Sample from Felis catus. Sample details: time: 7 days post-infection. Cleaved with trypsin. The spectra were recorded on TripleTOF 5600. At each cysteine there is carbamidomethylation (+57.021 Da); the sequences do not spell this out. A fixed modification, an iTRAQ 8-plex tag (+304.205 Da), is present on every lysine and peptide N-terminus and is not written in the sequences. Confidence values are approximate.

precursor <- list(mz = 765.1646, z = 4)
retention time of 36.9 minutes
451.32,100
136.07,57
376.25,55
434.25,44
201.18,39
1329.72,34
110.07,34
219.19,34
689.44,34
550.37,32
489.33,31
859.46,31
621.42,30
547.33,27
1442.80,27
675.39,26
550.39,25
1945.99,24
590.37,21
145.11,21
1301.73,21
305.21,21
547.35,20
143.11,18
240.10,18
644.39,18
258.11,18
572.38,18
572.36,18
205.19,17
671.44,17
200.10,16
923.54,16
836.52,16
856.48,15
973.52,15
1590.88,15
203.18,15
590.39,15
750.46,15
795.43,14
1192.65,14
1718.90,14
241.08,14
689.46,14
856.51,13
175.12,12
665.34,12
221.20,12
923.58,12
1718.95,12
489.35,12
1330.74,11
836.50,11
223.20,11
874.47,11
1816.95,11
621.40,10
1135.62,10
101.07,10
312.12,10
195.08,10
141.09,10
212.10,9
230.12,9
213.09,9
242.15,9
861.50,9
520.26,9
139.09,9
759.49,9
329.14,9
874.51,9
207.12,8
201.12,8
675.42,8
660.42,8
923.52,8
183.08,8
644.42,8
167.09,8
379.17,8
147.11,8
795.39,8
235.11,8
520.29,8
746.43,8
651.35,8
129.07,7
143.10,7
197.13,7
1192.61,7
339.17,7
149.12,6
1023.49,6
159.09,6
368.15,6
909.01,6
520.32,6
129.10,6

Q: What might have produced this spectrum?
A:
1. AITVFSPDGHLFQVEYAQEAVK (prob. 99%)

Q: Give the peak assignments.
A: y1 (451.32); Y immonium (136.07); b1 (376.25); b10 (1329.72); H immonium (110.07); b4 (689.44); b2 (489.33); b13^2 (859.46); y3 (621.42); b11 (1442.80); y2 (550.39); cleaved tag (305.21); b3-18 (572.38); b4-18 (671.44); b6 (923.54); b5 (836.52); y12-17^2 (856.48); b15^2 (973.52); b3 (590.39); y4 (750.46); b12^2 (795.43); b9 (1192.65); b8 (1135.62); Q immonium (101.07); y5-17 (861.50); b14^2 (909.01)

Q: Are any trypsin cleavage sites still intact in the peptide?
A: None were missed.

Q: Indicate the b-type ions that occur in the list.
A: b1, b2, b3, b4, b5, b6, b8, b9, b10, b11, b12, b13, b14 and b15.

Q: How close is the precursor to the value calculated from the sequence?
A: Against the calculated m/z of 765.1681, the error is -4.6 ppm.